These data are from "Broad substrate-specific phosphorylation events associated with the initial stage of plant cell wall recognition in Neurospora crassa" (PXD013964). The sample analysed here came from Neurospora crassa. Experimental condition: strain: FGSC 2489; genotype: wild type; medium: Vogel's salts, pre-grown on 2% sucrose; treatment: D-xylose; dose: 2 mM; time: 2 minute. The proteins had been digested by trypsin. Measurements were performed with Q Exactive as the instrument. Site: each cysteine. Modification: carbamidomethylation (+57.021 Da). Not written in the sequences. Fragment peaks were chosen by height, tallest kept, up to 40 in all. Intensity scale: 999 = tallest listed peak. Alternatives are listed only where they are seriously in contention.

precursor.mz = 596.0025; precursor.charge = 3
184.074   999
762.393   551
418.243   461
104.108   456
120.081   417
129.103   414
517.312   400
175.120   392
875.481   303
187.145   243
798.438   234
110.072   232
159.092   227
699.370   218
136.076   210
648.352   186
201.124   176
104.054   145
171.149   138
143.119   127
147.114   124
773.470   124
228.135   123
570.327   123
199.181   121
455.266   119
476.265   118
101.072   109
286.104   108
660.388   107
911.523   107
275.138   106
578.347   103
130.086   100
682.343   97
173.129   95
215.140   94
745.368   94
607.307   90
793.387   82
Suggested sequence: DLKVENVLINMVGSVR (98%)
Modified residues: none
Molecular formula: C77H136N22O24S
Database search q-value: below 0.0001
Protein match: non-specific serine/threonine protein kinase (stk-38, Q7SBC1)
Organism: Neurospora crassa
Measured neutral mass: 1784.986 Da
Residues whose order the peaks leave open: D1-N6, G13-V15
Assigned peaks: 175.120: y1 | 418.243: y4 | 517.312: y5 | 648.352: y6 | 762.393: y7 | 875.481: y8 | 699.370: b6 | 798.438: b7 | 911.523: b8 | 745.368: y7-NH3 | 682.343: b6-NH3 | 201.124: a2 | 104.054: immonium M